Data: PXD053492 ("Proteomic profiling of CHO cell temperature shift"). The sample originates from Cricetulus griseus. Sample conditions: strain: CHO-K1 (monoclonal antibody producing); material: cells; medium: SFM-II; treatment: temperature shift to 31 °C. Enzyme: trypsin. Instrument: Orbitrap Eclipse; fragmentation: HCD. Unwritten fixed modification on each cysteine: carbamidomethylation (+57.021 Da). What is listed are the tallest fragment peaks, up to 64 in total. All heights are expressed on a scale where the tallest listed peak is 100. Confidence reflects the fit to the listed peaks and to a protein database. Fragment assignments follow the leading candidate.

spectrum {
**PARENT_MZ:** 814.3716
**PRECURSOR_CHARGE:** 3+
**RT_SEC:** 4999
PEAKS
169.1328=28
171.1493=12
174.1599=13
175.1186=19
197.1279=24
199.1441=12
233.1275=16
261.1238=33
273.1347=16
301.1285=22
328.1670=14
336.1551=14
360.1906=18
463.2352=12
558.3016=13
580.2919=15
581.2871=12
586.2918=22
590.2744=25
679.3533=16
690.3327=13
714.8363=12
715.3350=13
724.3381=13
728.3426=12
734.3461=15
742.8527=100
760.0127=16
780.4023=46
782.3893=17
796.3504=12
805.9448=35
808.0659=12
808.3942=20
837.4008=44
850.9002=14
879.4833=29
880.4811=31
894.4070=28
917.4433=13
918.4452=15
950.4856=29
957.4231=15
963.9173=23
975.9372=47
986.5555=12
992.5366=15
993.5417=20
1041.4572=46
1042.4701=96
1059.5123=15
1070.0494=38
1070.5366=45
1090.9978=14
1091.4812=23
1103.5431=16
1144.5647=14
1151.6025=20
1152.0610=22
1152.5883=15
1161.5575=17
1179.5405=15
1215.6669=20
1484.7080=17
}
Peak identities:
175.1186 y1
233.1275 a2
261.1238 b2
328.1670 int. PVM
360.1906 b3
690.3327 y5
734.3461 y12-NH3++
742.8527 y12++
760.0127 y19+++
837.4008 y6
894.4070 y15++
950.4856 y7
975.9372 y16++
1041.4572 y17++
1090.9978 y18++
1144.5647 y9
1484.7080 y12
Shortlist:
- YPVMYSTDPENGHIFNCIQR, high, 99%
Precursor mass error: -0.4 ppm | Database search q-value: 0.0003 | Protein match: Glutathione S-transferase 3, mitochondrial (Mgst3, G3HPP3) | Location: 40-59 | Precursor neutral mass: 2440.093 Da | Peptide ends: one end was not made by the enzyme